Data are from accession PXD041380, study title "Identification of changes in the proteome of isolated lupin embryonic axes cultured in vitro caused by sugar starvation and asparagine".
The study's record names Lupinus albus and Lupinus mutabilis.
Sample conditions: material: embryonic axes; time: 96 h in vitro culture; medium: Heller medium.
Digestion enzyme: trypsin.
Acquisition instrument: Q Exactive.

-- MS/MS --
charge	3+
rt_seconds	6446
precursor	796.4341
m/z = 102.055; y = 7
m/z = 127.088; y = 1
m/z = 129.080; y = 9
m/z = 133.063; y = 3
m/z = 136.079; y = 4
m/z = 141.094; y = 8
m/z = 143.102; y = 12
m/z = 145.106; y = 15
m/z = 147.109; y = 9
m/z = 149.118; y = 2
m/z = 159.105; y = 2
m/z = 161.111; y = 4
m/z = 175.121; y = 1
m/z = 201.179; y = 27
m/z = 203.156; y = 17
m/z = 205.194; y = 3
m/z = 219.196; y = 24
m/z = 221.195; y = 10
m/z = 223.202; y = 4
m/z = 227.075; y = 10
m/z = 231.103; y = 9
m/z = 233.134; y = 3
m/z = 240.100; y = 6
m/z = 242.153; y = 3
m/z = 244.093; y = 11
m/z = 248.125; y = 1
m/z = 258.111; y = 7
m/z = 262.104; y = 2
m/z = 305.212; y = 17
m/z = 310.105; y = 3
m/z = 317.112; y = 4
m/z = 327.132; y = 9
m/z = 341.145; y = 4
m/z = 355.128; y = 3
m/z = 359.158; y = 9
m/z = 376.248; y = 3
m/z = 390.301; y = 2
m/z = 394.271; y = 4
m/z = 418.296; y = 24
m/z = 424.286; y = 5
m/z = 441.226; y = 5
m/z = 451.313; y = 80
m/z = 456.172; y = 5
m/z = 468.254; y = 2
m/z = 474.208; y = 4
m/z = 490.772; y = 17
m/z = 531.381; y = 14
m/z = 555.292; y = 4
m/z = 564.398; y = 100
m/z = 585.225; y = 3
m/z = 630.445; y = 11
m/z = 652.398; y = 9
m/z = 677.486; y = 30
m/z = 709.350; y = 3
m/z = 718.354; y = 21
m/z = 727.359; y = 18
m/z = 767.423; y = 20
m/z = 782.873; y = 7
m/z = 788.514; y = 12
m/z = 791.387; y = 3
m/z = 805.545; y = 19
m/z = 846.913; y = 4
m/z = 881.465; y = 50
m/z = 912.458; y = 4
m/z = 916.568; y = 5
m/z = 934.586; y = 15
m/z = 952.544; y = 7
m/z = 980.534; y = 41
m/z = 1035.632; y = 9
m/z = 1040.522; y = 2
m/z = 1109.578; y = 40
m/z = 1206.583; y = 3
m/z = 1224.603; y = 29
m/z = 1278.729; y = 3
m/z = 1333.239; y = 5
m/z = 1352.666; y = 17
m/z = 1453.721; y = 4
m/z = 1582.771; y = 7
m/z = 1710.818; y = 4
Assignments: 451.313 -> y1 +K(+304.21), 564.398 -> y2 +L, 677.486 -> y3 +L, 805.545 -> y4 +Q, 934.586 -> y5 +E, 1035.632 -> y6 +T, 1278.729 -> y8 +DQ, 652.398 -> b3 +(+304.21)-FIS, 767.423 -> b4 +D, 881.465 -> b5 +N, 980.534 -> b6 +V, 1109.578 -> b7 +E, 1224.603 -> b8 +D, 1352.666 -> b9 +Q, 1453.721 -> b10 +T, 1582.771 -> b11 +E, 1710.818 -> b12 +Q, 788.514 -> y4-NH3, 916.568 -> y5-H2O, 1206.583 -> b8-H2O, 424.286 -> a1, 952.544 -> a6, 244.093 -> int(DQ), 341.145 -> int(QTE-H2O), 359.158 -> int(QTE), 102.055 -> E immonium, 305.212 -> intact tag
Proposed sequence: (+304.21)-FISDNVEDQTEQLLK(+304.21)
Certainty: 50%
Could also be: (+304.21)-FLSDNVEDQTEQLLK(+304.21) (50%)
Observed mass: 2386.280 Da